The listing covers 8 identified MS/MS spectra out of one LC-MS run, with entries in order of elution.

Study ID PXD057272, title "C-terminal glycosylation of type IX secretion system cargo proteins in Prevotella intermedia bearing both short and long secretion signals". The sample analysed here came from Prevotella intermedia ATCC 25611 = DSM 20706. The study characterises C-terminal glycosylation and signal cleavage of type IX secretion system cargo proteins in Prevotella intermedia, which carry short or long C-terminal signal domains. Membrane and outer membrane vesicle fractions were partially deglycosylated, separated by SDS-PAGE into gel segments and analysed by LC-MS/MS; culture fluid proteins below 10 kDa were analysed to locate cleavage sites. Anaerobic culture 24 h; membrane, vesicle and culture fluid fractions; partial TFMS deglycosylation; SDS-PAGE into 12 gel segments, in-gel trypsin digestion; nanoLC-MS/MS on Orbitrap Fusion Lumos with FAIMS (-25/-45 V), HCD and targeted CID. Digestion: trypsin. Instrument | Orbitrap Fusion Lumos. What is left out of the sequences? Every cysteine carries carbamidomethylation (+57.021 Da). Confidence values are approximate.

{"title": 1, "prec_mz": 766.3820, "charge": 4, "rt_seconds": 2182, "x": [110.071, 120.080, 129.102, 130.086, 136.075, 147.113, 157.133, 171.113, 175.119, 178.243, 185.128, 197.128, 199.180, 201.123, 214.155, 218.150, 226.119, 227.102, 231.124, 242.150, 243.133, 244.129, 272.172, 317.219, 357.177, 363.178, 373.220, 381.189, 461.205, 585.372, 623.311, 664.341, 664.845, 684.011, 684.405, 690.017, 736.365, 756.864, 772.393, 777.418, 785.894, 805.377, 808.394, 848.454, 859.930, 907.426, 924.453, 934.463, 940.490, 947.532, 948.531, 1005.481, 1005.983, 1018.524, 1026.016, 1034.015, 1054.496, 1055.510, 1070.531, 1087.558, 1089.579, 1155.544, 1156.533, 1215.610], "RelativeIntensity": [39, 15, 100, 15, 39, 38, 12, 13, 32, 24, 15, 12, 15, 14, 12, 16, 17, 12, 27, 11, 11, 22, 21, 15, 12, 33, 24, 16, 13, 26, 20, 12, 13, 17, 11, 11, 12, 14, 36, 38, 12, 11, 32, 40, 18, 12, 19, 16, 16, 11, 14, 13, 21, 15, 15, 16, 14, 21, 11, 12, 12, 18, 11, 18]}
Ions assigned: [(147.113, "y1+ +K"), (218.150, "y2+ +A"), (317.219, "y3+ +V"), (777.418, "y7+"), (848.454, "y8+ +A"), (244.129, "b2+ +DK"), (381.189, "b3+ +H"), (934.463, "b17++"), (623.311, "b17+++"), (690.017, "b19+++ +LS"), (129.102, "y1-H2O+"), (130.086, "y1-NH3+"), (201.123, "y2-NH3+"), (1018.524, "y10-CH4SO+"), (226.119, "b2-H2O+"), (227.102, "b2-NH3+"), (363.178, "b3-H2O+"), (1026.016, "b19-NH3++"), (461.205, "internal SMLE"), (110.071, "imm(H)"), (136.075, "imm(Y)")]
Peptide candidates:
1. DKHPEIIIEYHGHSGPGLSM(ox)ASMLEVAK (good)
Mods: oxidation on M20; Bond coverage: 9 of 27; Neutral mass: 3061.499 Da

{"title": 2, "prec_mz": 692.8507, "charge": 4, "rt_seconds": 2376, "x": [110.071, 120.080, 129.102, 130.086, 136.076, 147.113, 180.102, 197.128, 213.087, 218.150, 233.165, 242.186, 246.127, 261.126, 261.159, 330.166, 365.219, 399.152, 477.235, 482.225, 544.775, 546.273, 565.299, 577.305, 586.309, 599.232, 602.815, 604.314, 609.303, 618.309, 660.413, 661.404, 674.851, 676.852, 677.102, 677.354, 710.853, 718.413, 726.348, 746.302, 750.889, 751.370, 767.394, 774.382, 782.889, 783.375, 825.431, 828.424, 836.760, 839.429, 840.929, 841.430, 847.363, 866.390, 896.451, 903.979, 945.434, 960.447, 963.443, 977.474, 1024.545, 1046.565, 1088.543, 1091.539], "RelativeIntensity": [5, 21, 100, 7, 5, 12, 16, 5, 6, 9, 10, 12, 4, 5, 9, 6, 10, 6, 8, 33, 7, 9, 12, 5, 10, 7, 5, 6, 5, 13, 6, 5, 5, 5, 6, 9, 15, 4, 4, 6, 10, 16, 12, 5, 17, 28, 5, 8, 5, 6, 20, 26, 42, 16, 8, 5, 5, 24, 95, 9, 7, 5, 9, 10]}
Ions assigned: [(147.113, "y1+ +K"), (218.150, "y2+ +A"), (365.219, "y3+ +F"), (565.299, "y5+ +AE"), (751.370, "y7+ +AD"), (866.390, "y8+ +D"), (963.443, "y9+ +P"), (482.225, "y9++"), (1091.539, "y10+ +K"), (546.273, "y10++"), (602.815, "y11++ +I"), (710.853, "y13++ +TD"), (767.394, "y14++ +I"), (840.929, "y15++ +F"), (836.760, "y22+++"), (261.126, "b2+ +LM(ox)"), (847.363, "b7+"), (960.447, "b8+ +L"), (1088.543, "b9+ +K"), (544.775, "b9++"), (618.309, "b10++ +F"), (674.851, "b11++ +I"), (782.889, "b13++ +TD"), (839.429, "b14++ +I"), (129.102, "y1-H2O+"), (130.086, "y1-NH3+"), (477.235, "y4-NH3+"), (945.434, "y9-H2O+"), (197.128, "b2-CH4SO+"), (896.451, "b8-CH4SO+"), (1024.545, "b9-CH4SO+"), (609.303, "b10-H2O++"), (774.382, "b13-NH3++"), (676.852, "precursor-CH4SO++++"), (213.087, "internal PD"), (233.165, "internal FI-CO"), (242.186, "internal LK"), (261.159, "internal FI"), (330.166, "internal ITD"), (399.152, "internal PDAD"), (599.232, "internal PDADAE"), (120.080, "imm(F)"), (677.102, "precursor-CH4SO++++ isotope"), (677.354, "precursor-CH4SO++++ 2nd isotope"), (841.430, "y15++ isotope")]
Peptide candidates:
1. LM(ox)GEREDLKFITDIKPDADAEFAK (firm)
Mods: oxidation on M2; Bond coverage: 15 of 23; Neutral mass: 2767.374 Da

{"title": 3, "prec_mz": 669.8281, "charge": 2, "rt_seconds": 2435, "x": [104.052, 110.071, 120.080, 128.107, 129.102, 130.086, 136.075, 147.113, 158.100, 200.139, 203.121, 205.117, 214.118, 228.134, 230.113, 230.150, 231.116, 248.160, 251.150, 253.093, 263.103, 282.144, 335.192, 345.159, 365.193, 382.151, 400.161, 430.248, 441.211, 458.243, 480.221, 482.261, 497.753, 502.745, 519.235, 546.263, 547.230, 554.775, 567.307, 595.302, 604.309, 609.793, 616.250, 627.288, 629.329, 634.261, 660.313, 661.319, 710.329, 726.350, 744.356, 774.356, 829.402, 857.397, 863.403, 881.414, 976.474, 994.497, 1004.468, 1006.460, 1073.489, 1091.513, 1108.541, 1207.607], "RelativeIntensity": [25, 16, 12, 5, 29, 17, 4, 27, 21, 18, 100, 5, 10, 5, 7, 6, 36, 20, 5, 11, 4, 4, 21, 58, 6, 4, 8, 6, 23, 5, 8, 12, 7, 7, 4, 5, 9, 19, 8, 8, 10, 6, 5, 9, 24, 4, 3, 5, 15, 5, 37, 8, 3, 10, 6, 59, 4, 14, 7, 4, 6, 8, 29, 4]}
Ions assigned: [(147.113, "y1+ +K"), (248.160, "y2+ +T"), (335.192, "y3+ +S"), (482.261, "y4+ +F"), (629.329, "y5+ +F"), (744.356, "y6+ +D"), (881.414, "y7+ +H"), (441.211, "y7++"), (994.497, "y8+ +L"), (497.753, "y8++"), (1108.541, "y9+ +N"), (554.775, "y9++"), (1207.607, "y10+ +V"), (604.309, "y10++"), (231.116, "b2+ +MV"), (345.159, "b3+ +N"), (458.243, "b4+ +L"), (595.302, "b5+ +H"), (710.329, "b6+ +D"), (857.397, "b7+ +F"), (1004.468, "b8+ +F"), (129.102, "y1-H2O+"), (130.086, "y1-NH3+"), (230.150, "y2-H2O+"), (726.350, "y6-H2O+"), (863.403, "y7-H2O+"), (1073.489, "b9-H2O+"), (203.121, "a2+"), (430.248, "a4+"), (567.307, "a5+"), (829.402, "a7+"), (976.474, "a8+"), (661.319, "precursor-NH3++"), (200.139, "internal NL-CO"), (214.118, "internal VN"), (228.134, "internal NL"), (251.150, "internal LH"), (253.093, "internal HD"), (263.103, "internal DF"), (365.193, "internal NLH"), (400.161, "internal HDF"), (480.221, "internal NLHD"), (547.230, "internal HDFF"), (104.052, "imm(M)"), (110.071, "imm(H)"), (120.080, "imm(F)")]
Peptide candidates:
1. MVNLHDFFSTK (firm)
Mods: none; Bond coverage: 10 of 10; Neutral mass: 1337.642 Da

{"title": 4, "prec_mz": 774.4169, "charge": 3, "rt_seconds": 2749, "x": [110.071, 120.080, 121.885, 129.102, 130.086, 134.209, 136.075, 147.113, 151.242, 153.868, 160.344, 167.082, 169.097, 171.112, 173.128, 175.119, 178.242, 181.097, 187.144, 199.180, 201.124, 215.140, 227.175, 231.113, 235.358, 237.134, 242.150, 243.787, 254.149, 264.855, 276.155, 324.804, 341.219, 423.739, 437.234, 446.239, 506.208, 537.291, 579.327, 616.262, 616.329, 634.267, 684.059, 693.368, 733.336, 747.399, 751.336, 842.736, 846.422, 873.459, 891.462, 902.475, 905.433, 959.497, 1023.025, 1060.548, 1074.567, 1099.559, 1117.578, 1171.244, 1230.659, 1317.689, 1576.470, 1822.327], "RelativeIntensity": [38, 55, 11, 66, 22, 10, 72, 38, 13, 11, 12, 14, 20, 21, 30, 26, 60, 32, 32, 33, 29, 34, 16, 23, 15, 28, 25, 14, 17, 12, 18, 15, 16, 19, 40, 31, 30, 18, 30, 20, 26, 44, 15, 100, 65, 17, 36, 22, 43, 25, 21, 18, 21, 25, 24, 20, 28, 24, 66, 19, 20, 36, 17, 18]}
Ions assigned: [(147.113, "y1+ +K"), (276.155, "y2+ +E"), (506.208, "y4+ +DD"), (634.267, "y5+ +Q"), (733.336, "y6+ +V"), (846.422, "y7+ +L"), (959.497, "y8+ +I"), (1060.548, "y9+ +T"), (1117.578, "y10+ +G"), (1230.659, "y11+ +L"), (1317.689, "y12+ +S"), (237.134, "b2+ +VH"), (579.327, "b6+"), (693.368, "b7+ +N"), (891.462, "b9+ +PT"), (446.239, "b9++"), (129.102, "y1-H2O+"), (130.086, "y1-NH3+"), (616.262, "y5-H2O+"), (1099.559, "y10-H2O+"), (873.459, "b9-H2O+"), (437.234, "b9-H2O++"), (1074.567, "b11-NH3+"), (537.291, "b11-H2O++"), (171.112, "internal LG"), (173.128, "internal LS-CO"), (187.144, "internal TL-CO"), (199.180, "internal IL-CO"), (201.124, "internal LS"), (215.140, "internal TL"), (227.175, "internal IL"), (341.219, "internal LVQ"), (110.071, "imm(H)")]
Peptide candidates:
1. VHLSAANPTLSLGTILVQDDEK (firm)
Mods: none; Bond coverage: 15 of 21; Neutral mass: 2320.229 Da

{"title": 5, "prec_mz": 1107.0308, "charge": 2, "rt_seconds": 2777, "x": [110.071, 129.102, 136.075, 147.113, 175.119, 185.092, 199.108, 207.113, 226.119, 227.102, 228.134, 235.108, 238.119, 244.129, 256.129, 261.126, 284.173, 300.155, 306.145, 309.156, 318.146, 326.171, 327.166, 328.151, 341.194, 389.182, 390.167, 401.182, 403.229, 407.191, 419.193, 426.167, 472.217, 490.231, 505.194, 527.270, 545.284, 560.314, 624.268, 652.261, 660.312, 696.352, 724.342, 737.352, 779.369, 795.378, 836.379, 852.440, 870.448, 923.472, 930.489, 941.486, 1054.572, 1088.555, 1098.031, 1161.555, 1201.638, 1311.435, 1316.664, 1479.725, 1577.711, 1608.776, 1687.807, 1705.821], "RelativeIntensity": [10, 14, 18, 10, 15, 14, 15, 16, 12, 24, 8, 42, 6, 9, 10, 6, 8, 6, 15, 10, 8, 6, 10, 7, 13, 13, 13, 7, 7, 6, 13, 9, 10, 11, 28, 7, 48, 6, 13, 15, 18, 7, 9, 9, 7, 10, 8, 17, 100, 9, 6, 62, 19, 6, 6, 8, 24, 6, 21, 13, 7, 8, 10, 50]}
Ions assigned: [(147.113, "y1+ +K"), (284.173, "y2+ +H"), (341.194, "y3+ +G"), (545.284, "y5+ +GF"), (660.312, "y6+ +D"), (870.448, "y8+ +PI"), (941.486, "y9+ +A"), (1054.572, "y10+ +I"), (1201.638, "y11+ +F"), (1316.664, "y12+ +D"), (1479.725, "y13+ +Y"), (1608.776, "y14+ +E"), (1705.821, "y15+ +P"), (235.108, "b2+ +YA"), (306.145, "b3+ +A"), (407.191, "b4+ +T"), (129.102, "y1-H2O+"), (852.440, "y8-H2O+"), (923.472, "y9-H2O+"), (1687.807, "y15-H2O+"), (389.182, "b4-H2O+"), (490.231, "b5-H2O+"), (207.113, "a2+"), (1098.031, "precursor-H2O++"), (199.108, "internal TP"), (226.119, "internal AAT-H2O"), (227.102, "internal PE"), (244.129, "internal AAT"), (300.155, "internal TTP"), (326.171, "internal PID"), (328.151, "internal TPE"), (390.167, "internal PEY"), (426.167, "internal YDF"), (505.194, "internal PEYD"), (652.261, "internal PEYDF"), (110.071, "imm(H)"), (136.075, "imm(Y)")]
Peptide candidates:
1. YAATTPEYDFIAPIDGFGHK (firm)
Mods: none; Bond coverage: 16 of 19; Neutral mass: 2212.047 Da

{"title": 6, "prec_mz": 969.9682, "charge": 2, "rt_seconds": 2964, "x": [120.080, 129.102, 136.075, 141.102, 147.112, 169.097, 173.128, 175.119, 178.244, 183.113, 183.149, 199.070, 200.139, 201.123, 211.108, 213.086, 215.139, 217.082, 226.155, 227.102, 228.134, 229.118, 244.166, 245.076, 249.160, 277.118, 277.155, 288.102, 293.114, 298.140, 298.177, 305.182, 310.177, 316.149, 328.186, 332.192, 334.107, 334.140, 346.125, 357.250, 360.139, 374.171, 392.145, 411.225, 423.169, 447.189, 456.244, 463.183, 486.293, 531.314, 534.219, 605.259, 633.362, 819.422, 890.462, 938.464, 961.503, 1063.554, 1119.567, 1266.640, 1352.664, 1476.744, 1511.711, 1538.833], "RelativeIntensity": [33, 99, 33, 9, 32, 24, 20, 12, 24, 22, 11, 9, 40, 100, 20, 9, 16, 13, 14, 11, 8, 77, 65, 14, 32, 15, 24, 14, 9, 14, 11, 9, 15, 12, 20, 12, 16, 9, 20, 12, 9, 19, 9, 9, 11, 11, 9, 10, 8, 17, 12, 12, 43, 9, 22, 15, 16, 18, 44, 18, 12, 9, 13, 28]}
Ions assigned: [(147.112, "y1+ +K"), (244.166, "y2+ +P"), (357.250, "y3+ +L"), (486.293, "y4+ +E"), (633.362, "y5+ +F"), (819.422, "y7+ +AD"), (890.462, "y8+ +A"), (961.503, "y9+ +A"), (1119.567, "y11+ +GT"), (1266.640, "y12+ +F"), (229.118, "b2+ +EV"), (328.186, "b3+ +V"), (129.102, "y1-H2O+"), (226.155, "y2-H2O+"), (211.108, "b2-H2O+"), (310.177, "b3-H2O+"), (411.225, "b4-H2O+"), (201.123, "a2+"), (199.070, "internal TD-H2O"), (217.082, "internal TD"), (245.076, "internal DE"), (277.118, "internal EF"), (298.140, "internal VTD-H2O"), (316.149, "internal VTD"), (334.140, "internal EFG"), (346.125, "internal TDE"), (392.145, "internal DEF"), (463.183, "internal ADFE"), (120.080, "imm(F)")]
Peptide candidates:
1. EVVTDEFGTAAADFELPK (firm)
Mods: none; Bond coverage: 12 of 17; Neutral mass: 1937.922 Da

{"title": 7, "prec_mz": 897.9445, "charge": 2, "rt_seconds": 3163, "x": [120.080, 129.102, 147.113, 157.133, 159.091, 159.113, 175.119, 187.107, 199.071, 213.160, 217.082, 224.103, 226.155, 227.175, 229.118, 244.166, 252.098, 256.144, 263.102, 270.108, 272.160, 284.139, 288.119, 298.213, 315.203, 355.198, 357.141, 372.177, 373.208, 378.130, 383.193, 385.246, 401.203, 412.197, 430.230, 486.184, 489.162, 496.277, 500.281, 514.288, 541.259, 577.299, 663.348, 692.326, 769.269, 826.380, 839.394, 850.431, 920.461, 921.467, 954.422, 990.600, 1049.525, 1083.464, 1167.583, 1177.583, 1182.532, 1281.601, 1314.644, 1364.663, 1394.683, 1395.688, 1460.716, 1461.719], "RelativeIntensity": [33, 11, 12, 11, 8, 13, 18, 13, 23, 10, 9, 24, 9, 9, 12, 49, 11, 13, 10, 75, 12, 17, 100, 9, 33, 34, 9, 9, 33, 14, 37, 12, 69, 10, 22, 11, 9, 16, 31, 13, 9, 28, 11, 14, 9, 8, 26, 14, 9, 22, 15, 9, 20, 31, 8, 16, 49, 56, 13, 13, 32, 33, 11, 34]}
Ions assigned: [(147.113, "y1+ +K"), (244.166, "y2+ +P"), (315.203, "y3+ +A"), (430.230, "y4+ +D"), (577.299, "y5+ +F"), (692.326, "y6+ +D"), (839.394, "y7+ +F"), (954.422, "y8+ +D"), (1083.464, "y9+ +E"), (1182.532, "y10+ +V"), (1281.601, "y11+ +V"), (1394.683, "y12+ +I"), (217.082, "b2+ +ES"), (288.119, "b3+ +A"), (401.203, "b4+ +I"), (514.288, "b5+ +I"), (129.102, "y1-H2O+"), (226.155, "y2-H2O+"), (199.071, "b2-H2O+"), (270.108, "b3-H2O+"), (383.193, "b4-H2O+"), (496.277, "b5-H2O+"), (373.208, "a4+"), (213.160, "internal IV"), (227.175, "internal II"), (229.118, "internal VE"), (263.102, "internal DF"), (272.160, "internal SAI"), (298.213, "internal AII"), (378.130, "internal DFD"), (385.246, "internal SAII"), (120.080, "imm(F)"), (1395.688, "y12+ isotope")]
Peptide candidates:
1. ESAIIVVEDFDFDAPK (firm)
Mods: none; Bond coverage: 14 of 15; From protein: Large ribosomal subunit protein uL4 (rplD, A0A0S3UJA6); Neutral mass: 1793.874 Da

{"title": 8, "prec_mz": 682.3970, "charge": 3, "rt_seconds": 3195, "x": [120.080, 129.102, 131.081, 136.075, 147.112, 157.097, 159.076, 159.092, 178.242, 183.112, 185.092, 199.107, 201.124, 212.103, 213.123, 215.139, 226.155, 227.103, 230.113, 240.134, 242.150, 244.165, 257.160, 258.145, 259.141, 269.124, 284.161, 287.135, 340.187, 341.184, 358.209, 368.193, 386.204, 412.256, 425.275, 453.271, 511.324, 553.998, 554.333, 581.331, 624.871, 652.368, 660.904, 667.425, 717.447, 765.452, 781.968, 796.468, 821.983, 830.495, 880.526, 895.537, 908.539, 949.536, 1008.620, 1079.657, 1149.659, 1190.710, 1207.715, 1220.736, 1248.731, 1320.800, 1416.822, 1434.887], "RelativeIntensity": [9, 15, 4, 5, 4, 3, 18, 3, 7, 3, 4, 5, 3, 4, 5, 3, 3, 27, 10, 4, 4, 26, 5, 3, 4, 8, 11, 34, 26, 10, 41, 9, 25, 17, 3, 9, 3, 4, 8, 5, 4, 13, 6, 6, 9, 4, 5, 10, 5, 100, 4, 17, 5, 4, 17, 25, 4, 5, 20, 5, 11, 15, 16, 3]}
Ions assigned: [(147.112, "y1+ +K"), (244.165, "y2+ +P"), (412.256, "y4+ +PA"), (511.324, "y5+ +V"), (667.425, "y6+ +R"), (796.468, "y7+ +E"), (895.537, "y8+ +V"), (1008.620, "y9+ +I"), (1079.657, "y10+ +A"), (1207.715, "y11+ +Q"), (1320.800, "y12+ +L"), (660.904, "y12++"), (717.447, "y13++ +I"), (781.968, "y14++ +E"), (830.495, "y15++ +P"), (908.539, "y17++ +GV"), (159.076, "b2+ +TG"), (230.113, "b3+ +A"), (287.135, "b4+ +G"), (386.204, "b5+ +V"), (129.102, "y1-H2O+"), (226.155, "y2-H2O+"), (821.983, "y15-NH3++"), (212.103, "b3-H2O+"), (269.124, "b4-H2O+"), (368.193, "b5-H2O+"), (131.081, "a2+"), (259.141, "a4+"), (358.209, "a5+"), (157.097, "internal GV"), (199.107, "internal PE-CO"), (227.103, "internal PE"), (242.150, "internal LQ"), (340.187, "internal PEI"), (453.271, "internal PEIL"), (581.331, "internal PEILQ"), (652.368, "internal PEILQA")]
Peptide candidates:
1. TGAGVPEILQAIVERVPAPK (firm)
Mods: none; Bond coverage: 17 of 19; From protein: Elongation factor 4 (lepA, A0A2D3L8F6); Neutral mass: 2044.169 Da